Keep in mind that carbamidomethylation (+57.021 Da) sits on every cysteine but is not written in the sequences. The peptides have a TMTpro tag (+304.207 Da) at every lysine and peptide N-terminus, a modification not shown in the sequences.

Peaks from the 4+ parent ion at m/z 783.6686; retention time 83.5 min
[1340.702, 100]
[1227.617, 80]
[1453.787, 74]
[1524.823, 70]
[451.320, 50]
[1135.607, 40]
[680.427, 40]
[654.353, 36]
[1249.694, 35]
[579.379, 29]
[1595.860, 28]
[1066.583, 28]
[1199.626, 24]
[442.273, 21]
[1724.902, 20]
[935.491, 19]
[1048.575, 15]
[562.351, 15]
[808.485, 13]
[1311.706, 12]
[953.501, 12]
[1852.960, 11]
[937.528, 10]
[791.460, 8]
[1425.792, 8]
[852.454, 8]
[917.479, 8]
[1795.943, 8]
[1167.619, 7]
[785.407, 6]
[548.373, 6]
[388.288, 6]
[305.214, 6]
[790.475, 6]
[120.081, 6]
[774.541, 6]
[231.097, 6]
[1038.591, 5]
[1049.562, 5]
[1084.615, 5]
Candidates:
* HPDPTTLCLIAAEAGLTEEQTQK (0.98)
PTMs: only the fixed ones | Chemical formula: C123[13C]14H225N31[15N]4O45S | Error: -0.4 ppm | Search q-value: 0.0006 | Organism: Rattus norvegicus | Order not shown by the fragments: P2-D3, P4-T5, C8-L16, T17-E18
Peaks accounted for: 451.32: y1, 579.38: y2, 680.43: y3, 808.49: y4, 937.53: y5, 1167.62: y7, 442.27: b1, 654.35: b3, 852.45: b5, 953.50: b6, 1066.58: b7, 562.35: y2-NH3, 790.48: y4-H2O, 791.46: y4-NH3, 935.49: b6-H2O, 1048.58: b7-H2O, 917.48: b15-H2O++, 1038.59: a7, 305.21: whole tag

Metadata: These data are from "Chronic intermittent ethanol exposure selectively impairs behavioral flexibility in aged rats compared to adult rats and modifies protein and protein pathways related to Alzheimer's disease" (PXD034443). Source species: Rattus norvegicus. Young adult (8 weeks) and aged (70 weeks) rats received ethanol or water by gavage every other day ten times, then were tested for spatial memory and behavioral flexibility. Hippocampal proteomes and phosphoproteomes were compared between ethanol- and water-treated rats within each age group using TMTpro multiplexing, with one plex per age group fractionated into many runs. Recorded for this sample: material: hippocampus; time: young adult (8 weeks old at start); tmt mix: ethanol gavage and water gavage rats; fraction: 22. The protein sample was treated with trypsin for digestion. Acquired on Q Exactive HF.